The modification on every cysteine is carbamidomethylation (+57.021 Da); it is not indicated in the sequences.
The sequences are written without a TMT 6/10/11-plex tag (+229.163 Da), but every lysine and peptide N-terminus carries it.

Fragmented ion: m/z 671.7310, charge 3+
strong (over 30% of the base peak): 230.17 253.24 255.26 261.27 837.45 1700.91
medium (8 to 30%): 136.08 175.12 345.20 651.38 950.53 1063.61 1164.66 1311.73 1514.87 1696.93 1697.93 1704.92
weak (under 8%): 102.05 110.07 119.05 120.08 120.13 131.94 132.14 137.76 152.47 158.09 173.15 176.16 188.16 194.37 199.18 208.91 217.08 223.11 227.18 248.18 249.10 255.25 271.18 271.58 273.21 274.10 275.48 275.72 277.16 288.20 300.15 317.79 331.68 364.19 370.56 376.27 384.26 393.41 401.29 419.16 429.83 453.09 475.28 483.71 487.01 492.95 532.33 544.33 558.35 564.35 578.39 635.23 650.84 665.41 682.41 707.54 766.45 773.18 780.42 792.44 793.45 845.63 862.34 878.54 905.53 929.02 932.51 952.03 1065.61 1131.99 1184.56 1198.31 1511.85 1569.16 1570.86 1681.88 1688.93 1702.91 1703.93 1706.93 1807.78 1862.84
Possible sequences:
- DKFTLIGESYLIR (firm, 99%)
Modifications: only the fixed ones | Intensity explained: 36% | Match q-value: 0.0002 | Measured neutral mass: 2012.171 Da
Peak labels:
| m/z | ion |
|---|---|
| 175.12 | y1 |
| 288.20 | y2 |
| 401.29 | y3 |
| 564.35 | y4 |
| 651.38 | y5 |
| 780.42 | y6 |
| 837.45 | y7 |
| 950.53 | y8 |
| 1063.61 | y9 |
| 1164.66 | y10 |
| 1311.73 | y11 |
| 345.20 | b1 |
| 532.33 | b5++ |
| 158.09 | y1-NH3 |
| 271.18 | y2-NH3 |
| 384.26 | y3-NH3 |
| 932.51 | y8-H2O |
| 274.10 | internal GES |
| 300.15 | internal IGE |
| 364.19 | internal SYL |
| 102.05 | imm E |
| 120.08 | imm F |
| 136.08 | imm Y |
| 230.17 | tag ion |

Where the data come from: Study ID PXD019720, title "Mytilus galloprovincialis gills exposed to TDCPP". Sampled organism(s): Mytilus galloprovincialis. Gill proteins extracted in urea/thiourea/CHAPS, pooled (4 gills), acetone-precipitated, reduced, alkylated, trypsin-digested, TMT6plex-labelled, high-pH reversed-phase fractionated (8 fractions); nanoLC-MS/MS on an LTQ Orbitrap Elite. Conditions of this sample: run type: fraction series; material: gills; mixed conditions: control, solvent control (acetone) and TDCPP 10 µg/L at 7 and 28 days; extract: high pH reversed-phase peptide fraction; fraction: fraction 7. The proteins had been digested by trypsin. Note that the instrument was LTQ Orbitrap Elite.